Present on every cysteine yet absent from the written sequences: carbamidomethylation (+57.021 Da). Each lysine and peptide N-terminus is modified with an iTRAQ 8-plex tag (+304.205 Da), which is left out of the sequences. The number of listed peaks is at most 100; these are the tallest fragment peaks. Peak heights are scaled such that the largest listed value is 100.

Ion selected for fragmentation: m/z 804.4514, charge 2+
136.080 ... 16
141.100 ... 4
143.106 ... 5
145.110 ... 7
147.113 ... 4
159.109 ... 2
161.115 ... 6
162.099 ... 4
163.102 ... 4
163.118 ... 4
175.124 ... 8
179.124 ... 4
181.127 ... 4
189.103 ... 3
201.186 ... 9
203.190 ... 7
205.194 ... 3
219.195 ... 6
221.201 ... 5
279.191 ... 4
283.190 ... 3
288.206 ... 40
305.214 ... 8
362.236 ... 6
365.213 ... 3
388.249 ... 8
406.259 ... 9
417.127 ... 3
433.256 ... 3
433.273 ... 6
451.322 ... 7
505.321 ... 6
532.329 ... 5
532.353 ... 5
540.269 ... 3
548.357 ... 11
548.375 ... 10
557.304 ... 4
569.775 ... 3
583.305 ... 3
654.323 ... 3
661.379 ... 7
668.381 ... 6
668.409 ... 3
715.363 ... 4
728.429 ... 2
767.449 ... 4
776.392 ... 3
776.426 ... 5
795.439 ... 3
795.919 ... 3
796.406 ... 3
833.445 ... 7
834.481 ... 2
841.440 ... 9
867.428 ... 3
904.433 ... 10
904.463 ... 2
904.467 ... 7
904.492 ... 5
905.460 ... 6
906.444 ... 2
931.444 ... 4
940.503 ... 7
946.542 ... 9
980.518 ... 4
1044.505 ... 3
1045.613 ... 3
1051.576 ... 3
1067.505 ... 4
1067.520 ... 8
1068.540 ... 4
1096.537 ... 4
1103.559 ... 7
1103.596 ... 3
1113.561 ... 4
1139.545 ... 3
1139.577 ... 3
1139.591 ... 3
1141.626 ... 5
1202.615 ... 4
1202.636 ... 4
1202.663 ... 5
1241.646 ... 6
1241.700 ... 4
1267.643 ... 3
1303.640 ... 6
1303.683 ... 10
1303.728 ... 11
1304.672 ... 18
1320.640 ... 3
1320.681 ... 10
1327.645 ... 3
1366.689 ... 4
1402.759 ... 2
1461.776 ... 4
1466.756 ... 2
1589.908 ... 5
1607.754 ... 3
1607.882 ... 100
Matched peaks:
| m/z | ion |
|---|---|
| 288.206 | y2 +IR |
| 557.304 | y5 +PGD |
| 841.440 | y8 +GNL |
| 940.503 | y9 +V |
| 1103.596 | y10 +Y |
| 1202.663 | y11 +V |
| 406.259 | b1 +T |
| 505.321 | b2 +V |
| 668.381 | b3 +Y |
| 767.449 | b4 +V |
| 1320.681 | b10 |
| 540.269 | y5-NH3 |
| 1303.683 | b10-NH3 |
| 795.439 | prec-H2O++ |
| 1607.882 | prec |
Peptide call: TVYVGNLPGDIR
Posterior probability: 99%
Other contenders: n/a
Calculated mass: 1606.8986 Da | Matched intensity: 34% | Backbone bonds with an ion: 6 of 11 | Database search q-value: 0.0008 | Precursor neutral mass: 1606.888 Da | Residues the ladder does not order: G5-L7, P8-D10, I11-R12

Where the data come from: This one is from Arachis hypogaea. The sample: run type: fraction series; material: shell; extract: high-pH reversed-phase peptide fraction; itraq channels: mixed treatment conditions. Protease: trypsin. The measurements were made on TripleTOF 5600.